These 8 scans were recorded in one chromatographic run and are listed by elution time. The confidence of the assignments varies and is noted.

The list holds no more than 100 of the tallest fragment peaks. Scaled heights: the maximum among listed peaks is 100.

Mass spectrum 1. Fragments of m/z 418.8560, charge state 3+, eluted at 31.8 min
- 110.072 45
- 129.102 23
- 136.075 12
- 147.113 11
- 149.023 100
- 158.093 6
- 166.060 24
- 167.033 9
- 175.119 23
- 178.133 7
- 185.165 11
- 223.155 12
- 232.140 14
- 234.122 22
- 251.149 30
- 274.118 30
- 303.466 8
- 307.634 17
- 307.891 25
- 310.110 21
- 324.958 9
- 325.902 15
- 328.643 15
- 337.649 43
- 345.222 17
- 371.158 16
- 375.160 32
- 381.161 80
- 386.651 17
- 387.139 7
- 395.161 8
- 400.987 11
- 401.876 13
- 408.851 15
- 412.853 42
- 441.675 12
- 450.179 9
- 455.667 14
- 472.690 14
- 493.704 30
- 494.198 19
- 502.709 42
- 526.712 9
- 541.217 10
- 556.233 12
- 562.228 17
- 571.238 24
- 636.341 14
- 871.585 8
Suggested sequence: LHSQDYQIGR plus a calcium ion in place of two protons (+37.947 Da), site not determined
How sure: 90%
Also possible: none close
Source protein: Oligopeptide ABC transporter (Binding lipoprotein) (BATR1942_03350, A0ABM5LUU7) | Location: 434-443
Peak annotations: 175.119 (y1), 232.140 (y2), 345.222 (y3), 636.341 (y5), 395.161 (y6++), 502.709 (y8++), 571.238 (y9++), 381.161 (y9+++), 251.149 (b2), 310.110 (b5++), 455.667 (b7++), 158.093 (y1-NH3), 386.651 (y6-NH3++), 450.179 (y7-H2O++), 493.704 (y8-H2O++), 494.198 (y8-NH3++), 562.228 (y9-H2O++), 223.155 (a2), 412.853 (precursor-H2O+++), 110.072 (immonium H), 136.075 (immonium Y)

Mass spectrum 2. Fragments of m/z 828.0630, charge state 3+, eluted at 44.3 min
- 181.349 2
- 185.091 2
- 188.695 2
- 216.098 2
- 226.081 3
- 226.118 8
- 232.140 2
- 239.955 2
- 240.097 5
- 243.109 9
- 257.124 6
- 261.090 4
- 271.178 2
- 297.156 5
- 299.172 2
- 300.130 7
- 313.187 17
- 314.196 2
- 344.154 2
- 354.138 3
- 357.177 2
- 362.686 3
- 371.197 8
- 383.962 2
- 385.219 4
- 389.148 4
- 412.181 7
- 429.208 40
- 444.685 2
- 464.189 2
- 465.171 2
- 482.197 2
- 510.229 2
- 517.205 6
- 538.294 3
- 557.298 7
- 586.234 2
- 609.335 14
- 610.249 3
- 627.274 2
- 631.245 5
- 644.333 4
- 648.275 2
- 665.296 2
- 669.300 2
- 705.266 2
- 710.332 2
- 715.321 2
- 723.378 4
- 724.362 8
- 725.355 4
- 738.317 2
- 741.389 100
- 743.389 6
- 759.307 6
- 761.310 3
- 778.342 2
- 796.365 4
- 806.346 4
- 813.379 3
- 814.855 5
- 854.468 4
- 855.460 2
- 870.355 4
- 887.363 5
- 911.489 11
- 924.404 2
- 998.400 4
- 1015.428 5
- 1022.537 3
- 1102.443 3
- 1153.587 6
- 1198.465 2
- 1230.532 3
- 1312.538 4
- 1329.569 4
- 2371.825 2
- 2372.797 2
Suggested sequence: GGQGSDPDTGDGAGLMVQIPDAFFK isolated at M+2
How sure: 35%
Also possible: other (confidence 65%)
Peak annotations: 724.362 (y6), 362.686 (y6++), 243.109 (b3), 300.130 (b4), 226.081 (b3-NH3)

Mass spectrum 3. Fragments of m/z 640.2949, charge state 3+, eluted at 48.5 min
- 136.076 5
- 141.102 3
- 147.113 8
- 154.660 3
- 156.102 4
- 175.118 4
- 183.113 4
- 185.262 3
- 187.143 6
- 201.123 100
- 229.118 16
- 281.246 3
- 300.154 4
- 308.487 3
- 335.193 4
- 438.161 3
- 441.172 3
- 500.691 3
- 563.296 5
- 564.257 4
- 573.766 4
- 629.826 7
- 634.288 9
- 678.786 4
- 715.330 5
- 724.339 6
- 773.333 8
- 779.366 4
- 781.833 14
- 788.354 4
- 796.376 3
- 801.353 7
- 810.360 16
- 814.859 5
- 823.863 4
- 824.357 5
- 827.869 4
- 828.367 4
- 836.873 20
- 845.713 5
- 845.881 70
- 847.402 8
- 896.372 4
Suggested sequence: DIAGDENKAEFKEVTSK + a calcium ion in place of two protons (+37.947 Da) (site open)
How sure: 40%
Also possible: other (confidence 60%)
Peak annotations: 147.113 (y1), 335.193 (y3), 563.296 (y5), 724.339 (y12++), 810.360 (y14++), 845.881 (y15++), 564.257 (y15+++), 229.118 (b2), 300.154 (b3), 441.172 (b8++), 678.786 (b12++), 715.330 (y12-H2O++), 773.333 (y13-NH3++), 801.353 (y14-H2O++), 836.873 (y15-H2O++), 201.123 (a2), 634.288 (precursor-H2O+++)

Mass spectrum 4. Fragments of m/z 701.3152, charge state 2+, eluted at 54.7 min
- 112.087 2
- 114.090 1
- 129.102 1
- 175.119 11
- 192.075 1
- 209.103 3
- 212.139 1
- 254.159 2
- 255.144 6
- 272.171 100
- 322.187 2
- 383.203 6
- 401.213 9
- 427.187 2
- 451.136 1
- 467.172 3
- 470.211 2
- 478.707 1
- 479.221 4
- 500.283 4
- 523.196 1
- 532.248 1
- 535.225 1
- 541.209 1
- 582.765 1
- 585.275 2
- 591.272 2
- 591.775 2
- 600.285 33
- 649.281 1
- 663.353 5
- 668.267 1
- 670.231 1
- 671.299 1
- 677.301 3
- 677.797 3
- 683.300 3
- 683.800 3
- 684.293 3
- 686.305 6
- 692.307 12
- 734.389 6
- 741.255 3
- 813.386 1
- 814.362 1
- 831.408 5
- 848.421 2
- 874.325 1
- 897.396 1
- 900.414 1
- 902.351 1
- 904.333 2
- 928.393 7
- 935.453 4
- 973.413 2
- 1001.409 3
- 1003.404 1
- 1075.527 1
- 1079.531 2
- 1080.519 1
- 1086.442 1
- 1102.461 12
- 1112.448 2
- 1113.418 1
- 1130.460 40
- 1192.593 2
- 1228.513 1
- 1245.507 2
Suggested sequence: SDIESNAYVEPR, carrying a sodium ion in place of a proton (+21.982 Da) at an undetermined site
How sure: 90%
Also possible: none close
Source protein: Spore peptidoglycan hydrolase (BATR1942_18690, A0ABN3ZFU9) | Location: 96-107
Peak annotations: 175.119 (y1), 272.171 (y2), 401.213 (y3), 500.283 (y4), 663.353 (y5), 734.389 (y6), 848.421 (y7), 935.453 (y8), 467.172 (b4), 902.351 (b8), 1001.409 (b9), 1130.460 (b10), 254.159 (y2-H2O), 255.144 (y2-NH3), 383.203 (y3-H2O), 831.408 (y7-NH3), 649.281 (y11-NH3++), 1112.448 (b10-H2O), 1113.418 (b10-NH3), 1102.461 (a10), 692.307 (precursor-H2O++), 112.087 (immonium R-NH3)

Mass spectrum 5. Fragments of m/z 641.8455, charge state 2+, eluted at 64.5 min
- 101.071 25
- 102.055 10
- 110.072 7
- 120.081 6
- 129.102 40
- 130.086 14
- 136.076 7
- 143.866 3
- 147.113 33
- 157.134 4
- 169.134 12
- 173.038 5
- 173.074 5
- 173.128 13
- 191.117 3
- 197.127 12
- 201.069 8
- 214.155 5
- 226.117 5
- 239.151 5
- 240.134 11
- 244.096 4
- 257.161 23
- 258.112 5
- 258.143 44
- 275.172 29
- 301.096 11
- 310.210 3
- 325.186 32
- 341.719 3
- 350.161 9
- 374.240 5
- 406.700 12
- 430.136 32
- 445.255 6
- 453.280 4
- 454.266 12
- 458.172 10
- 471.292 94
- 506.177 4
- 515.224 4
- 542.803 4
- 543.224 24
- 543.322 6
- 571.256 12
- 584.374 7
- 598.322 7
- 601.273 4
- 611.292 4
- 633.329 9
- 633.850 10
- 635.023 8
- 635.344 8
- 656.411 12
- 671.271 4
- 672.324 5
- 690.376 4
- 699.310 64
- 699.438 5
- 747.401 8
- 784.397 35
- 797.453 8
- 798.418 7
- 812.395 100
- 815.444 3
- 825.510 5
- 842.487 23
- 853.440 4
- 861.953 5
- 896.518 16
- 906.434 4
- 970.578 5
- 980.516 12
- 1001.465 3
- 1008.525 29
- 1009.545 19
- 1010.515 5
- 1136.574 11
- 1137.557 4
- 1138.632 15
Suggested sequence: M[+15.9949]AQE[-18.0106]LQIPVQK
How sure: 70%
Also possible: other (confidence 30%)
Peak annotations: 147.113 (y1), 275.172 (y2), 374.240 (y3), 471.292 (y4), 584.374 (y5), 825.510 (y7), 458.172 (b4), 571.256 (b5), 699.310 (b6), 812.395 (b7), 1008.525 (b9), 1136.574 (b10), 129.102 (y1-H2O), 130.086 (y1-NH3), 257.161 (y2-H2O), 258.143 (y2-NH3), 453.280 (y4-H2O), 454.266 (y4-NH3), 201.069 (b2-H2O), 784.397 (a7), 980.516 (a9), 633.329 (precursor-NH3++), 169.134 (internal-PV-CO), 197.127 (internal-PV), 310.210 (internal-IPV), 325.186 (internal-PVQ), 101.071 (immonium Q)

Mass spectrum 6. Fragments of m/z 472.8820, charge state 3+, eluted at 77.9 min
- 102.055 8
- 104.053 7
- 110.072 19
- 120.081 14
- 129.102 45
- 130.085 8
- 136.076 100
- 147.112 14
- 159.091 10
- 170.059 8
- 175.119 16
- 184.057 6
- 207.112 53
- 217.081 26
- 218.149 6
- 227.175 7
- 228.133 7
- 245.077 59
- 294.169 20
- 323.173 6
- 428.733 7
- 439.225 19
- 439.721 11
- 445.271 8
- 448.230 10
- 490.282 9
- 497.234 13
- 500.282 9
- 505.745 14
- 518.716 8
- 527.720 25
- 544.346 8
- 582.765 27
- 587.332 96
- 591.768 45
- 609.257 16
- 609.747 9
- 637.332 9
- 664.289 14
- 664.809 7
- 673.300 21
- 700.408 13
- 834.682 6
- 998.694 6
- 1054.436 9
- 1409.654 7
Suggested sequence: AYGDDEALVGGIAK plus a calcium ion in place of two protons (+37.947 Da), site not determined
How sure: 90%
Also possible: none close
Source protein: Acetyl-coenzyme A carboxylase carboxyl transferase subunit alpha (accA, A0ABM5LZV7) | Location: 90-103
Peak annotations: 147.112 (y1), 218.149 (y2), 445.271 (y5), 544.346 (y6), 448.230 (y9++), 505.745 (y10++), 591.768 (y12++), 673.300 (y13++), 129.102 (y1-H2O), 130.085 (y1-NH3), 439.225 (y9-H2O++), 439.721 (y9-NH3++), 497.234 (y10-NH3++), 582.765 (y12-H2O++), 664.289 (y13-H2O++), 207.112 (a2), 228.133 (internal-GGI), 136.076 (immonium Y)

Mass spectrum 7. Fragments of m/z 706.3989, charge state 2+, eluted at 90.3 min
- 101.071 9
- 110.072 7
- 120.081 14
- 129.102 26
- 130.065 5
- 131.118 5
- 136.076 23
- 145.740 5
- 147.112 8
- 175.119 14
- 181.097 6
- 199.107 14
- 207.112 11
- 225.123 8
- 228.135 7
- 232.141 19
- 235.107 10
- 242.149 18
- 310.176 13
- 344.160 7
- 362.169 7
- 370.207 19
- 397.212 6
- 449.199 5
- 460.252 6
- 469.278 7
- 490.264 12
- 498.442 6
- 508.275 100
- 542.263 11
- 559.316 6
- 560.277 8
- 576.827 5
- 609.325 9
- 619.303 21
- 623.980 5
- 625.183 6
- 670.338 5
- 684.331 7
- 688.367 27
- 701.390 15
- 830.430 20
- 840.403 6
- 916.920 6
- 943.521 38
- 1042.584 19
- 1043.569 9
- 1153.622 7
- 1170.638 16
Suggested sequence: LQQVIEAAVLN[+0.9840]GR
How sure: 98%
Also possible: none close
Calculated monoisotopic mass: 1410.7831 Da | Bonds covered: 9 of 12 | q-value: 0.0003 | Source protein: Ribonuclease J (rnj, A0ABM5LVU7) | Location: 238-250
Peak annotations: 175.119 (y1), 232.141 (y2), 460.252 (y4), 559.316 (y5), 701.390 (y7), 830.430 (y8), 943.521 (y9), 1042.584 (y10), 1170.638 (y11), 242.149 (b2), 370.207 (b3), 469.278 (b4), 1153.622 (y11-NH3), 576.827 (y11-H2O++), 225.123 (b2-NH3), 101.071 (immonium Q)

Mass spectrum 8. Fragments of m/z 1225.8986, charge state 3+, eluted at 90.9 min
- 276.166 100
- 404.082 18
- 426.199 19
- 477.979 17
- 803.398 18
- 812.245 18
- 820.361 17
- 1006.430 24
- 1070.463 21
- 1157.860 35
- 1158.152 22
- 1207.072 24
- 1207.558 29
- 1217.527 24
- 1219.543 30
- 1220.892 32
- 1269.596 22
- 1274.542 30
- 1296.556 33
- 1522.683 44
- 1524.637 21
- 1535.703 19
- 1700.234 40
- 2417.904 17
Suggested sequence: FGPEQAPDKIFGFTPTNGMHN[+0.9840]IHMNQGNAMDTR isolated at M+1
How sure: 35%
Also possible: FGPEQAPDKIFGFTPTN[+0.9840]GMHNIHMNQGNAMDTR isolated at M+1 (confidence 20%); other (confidence 45%)
Peak annotations for the leading candidate: 276.166 (y2), 1006.430 (y9), 1274.542 (y11), 820.361 (y14++), 1070.463 (y19++), 1296.556 (y23++), 1269.596 (b23++), 1700.234 (b31++), 1219.543 (precursor-H2O+++), 426.199 (internal-PEQA)

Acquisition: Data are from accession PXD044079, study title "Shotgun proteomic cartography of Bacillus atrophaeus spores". Biological source: Bacillus atrophaeus ATCC 9372. Sample details: strain: ATCC 9372; material: spores; extract: SDS-PAGE single band, trypsin digest. enzyme=trypsin. Mass spectrometer used: Q Exactive HF.